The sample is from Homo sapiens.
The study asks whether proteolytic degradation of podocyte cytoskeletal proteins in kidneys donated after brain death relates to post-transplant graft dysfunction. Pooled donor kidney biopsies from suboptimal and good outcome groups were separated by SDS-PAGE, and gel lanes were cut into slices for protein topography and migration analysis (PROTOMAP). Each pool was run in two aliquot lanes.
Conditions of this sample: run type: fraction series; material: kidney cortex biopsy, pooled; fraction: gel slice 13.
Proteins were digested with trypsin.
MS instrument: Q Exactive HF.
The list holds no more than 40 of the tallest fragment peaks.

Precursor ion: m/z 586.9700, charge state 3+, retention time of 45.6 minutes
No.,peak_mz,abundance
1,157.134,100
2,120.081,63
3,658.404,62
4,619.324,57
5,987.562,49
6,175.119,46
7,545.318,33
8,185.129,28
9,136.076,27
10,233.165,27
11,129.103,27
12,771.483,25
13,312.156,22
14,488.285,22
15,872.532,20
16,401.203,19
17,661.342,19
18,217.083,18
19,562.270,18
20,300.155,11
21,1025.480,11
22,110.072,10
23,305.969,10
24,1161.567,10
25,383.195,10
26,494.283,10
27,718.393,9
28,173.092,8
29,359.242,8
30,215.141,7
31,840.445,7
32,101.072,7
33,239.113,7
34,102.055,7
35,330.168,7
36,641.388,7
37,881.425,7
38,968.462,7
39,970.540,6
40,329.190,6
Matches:
1) LFVTHGGQNSVMEAIR (0.90)
Formula: C76H123N23O23S; Calculated monoisotopic mass: 1757.8883 Da; Intensity explained: 32%; Cleavages seen: 7 of 15; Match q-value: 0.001; Source protein: UDP-glucuronosyltransferase 3A1 (UGT3A1, Q6NUS8); Order taken from the database: L1-H5, G6-Q8, N9-S10, A14-I15
Peak assignments:
101.072	imm Q
102.055	imm E
110.072	imm H
120.081	imm F
175.119	y1
233.165	a2
359.242	y3
488.285	y4
619.324	y5
718.393	y6
840.445	b8
1161.567	y11